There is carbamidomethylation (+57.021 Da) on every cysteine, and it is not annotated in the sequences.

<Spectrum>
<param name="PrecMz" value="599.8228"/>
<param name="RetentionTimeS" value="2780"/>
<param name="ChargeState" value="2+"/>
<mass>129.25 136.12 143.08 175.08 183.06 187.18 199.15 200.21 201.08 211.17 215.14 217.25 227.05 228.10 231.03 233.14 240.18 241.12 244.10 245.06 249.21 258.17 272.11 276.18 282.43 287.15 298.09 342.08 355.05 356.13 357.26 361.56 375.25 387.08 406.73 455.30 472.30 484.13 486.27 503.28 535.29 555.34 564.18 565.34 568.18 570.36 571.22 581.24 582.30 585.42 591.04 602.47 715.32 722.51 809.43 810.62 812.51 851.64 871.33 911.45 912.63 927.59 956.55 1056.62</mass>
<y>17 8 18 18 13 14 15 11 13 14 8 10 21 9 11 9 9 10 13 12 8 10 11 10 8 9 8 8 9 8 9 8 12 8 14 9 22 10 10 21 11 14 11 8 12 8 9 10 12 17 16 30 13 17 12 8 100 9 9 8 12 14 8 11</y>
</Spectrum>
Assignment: AAEDPLVQSLR
How sure: 99%
Alternatives: none in contention
Elemental formula: C51H87N15O18
Theoretical neutral mass: 1197.6354 Da
Error: -3.6 ppm
Bond coverage: 9 of 10
Protein: Lanosterol synthase (LSS, P48449)
Residues: 250-260
Taxon: Homo sapiens
Order taken from the database: none
Labelled peaks: 812.51 -> y(7), 602.47 -> y(5), 503.28 -> y(4), 143.08 -> b(2), 175.08 -> y(1), 591.04 -> parent-H2O++, 927.59 -> y(8), 406.73 -> y(7)++, 244.10 -> a(3), 715.32 -> y(6), 375.25 -> y(3), 1056.62 -> y(9), 272.11 -> b(3), 484.13 -> b(5), 486.27 -> y(4)-NH3, 357.26 -> y(3)-H2O, 911.45 -> b(9), 387.08 -> b(4)

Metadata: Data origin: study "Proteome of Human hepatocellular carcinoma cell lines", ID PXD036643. Sample source (organism): Homo sapiens. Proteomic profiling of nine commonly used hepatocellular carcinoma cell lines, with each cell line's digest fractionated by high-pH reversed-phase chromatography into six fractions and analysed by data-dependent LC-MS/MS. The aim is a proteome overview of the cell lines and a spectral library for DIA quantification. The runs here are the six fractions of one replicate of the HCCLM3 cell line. Experimental condition: run type: fraction series; strain: HCCLM3; material: cultured cells; health: hepatocellular carcinoma; medium: DMEM with 10% fetal bovine serum; extract: whole-cell lysate tryptic peptides, high-pH reversed-phase fractionated; fraction: 2. Protein cleavage by trypsin. MS instrument: Q Exactive HF | fragmentation: HCD. Fragment m/z values are accurate only to about 0.5.